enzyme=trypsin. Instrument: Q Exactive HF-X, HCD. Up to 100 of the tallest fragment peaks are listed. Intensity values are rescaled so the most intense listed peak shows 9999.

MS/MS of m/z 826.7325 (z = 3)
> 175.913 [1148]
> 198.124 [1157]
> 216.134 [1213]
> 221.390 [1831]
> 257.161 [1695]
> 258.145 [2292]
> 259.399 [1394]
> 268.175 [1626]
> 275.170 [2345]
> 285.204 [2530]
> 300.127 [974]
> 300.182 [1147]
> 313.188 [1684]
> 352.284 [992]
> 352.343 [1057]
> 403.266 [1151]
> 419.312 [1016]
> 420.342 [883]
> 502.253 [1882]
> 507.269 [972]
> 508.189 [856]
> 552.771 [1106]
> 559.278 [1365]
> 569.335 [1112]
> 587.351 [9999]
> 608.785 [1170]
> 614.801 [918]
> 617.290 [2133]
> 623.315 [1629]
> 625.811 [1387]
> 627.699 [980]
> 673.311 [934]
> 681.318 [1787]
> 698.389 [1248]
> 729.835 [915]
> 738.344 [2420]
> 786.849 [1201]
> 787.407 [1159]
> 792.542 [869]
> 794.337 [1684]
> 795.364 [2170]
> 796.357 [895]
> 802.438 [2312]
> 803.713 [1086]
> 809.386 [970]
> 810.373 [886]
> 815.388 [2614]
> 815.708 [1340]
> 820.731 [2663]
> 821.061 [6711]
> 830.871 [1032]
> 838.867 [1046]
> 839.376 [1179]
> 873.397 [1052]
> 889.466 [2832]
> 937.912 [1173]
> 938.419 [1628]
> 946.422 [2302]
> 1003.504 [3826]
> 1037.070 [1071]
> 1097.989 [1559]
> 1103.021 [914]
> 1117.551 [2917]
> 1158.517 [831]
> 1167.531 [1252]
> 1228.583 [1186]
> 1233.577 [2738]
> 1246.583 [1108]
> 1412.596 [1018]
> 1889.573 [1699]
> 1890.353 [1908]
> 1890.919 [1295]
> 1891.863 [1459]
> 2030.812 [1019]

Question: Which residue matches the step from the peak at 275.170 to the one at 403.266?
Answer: A gap of 128.096 fits lysine (K), residue mass 128.095.

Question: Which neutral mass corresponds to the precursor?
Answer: The value is 2477.176 Da, the product of (m/z − 1.00728) and 3.

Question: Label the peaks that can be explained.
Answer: {"275.170": "y2+", "403.266": "y3+", "587.351": "y5+", "802.438": "y7+", "889.466": "y8+", "1117.551": "y10+", "559.278": "y10++", "623.315": "y11++", "285.204": "b2+", "787.407": "b6+", "1003.504": "b8+", "502.253": "b8++", "552.771": "b9++", "1233.577": "b10+", "617.290": "b10++", "681.318": "b11++", "738.344": "b12++", "795.364": "b13++", "838.867": "b14++", "1891.863": "b16+", "946.422": "b16++", "257.161": "y2-H2O+", "258.145": "y2-NH3+", "569.335": "y5-H2O+", "698.389": "y6-NH3+", "1228.583": "y11-NH3+", "614.801": "y11-NH3++", "268.175": "b2-NH3+", "608.785": "b10-NH3++", "729.835": "b12-NH3++", "786.849": "b13-NH3++", "873.397": "b15-H2O++", "937.912": "b16-NH3++", "820.731": "precursor-H2O+++", "821.061": "precursor-NH3+++", "198.124": "SK-H2O internal", "216.134": "SK internal", "313.188": "PSK internal", "938.419": "b16-NH3++ isotope"}

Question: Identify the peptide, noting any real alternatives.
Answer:
1. KRPFEESETEQNNSSQPSKQK, 99%

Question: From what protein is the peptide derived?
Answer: Leucine-rich repeat-containing protein 42 (LRRC42, Q9Y546), residues 393 to 413.

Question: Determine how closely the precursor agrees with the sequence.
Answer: Taking 826.7334 as the calculated m/z, the error equals -1.0 ppm.

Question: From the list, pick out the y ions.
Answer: y2, y3, y5, y7, y8, y10 and y11.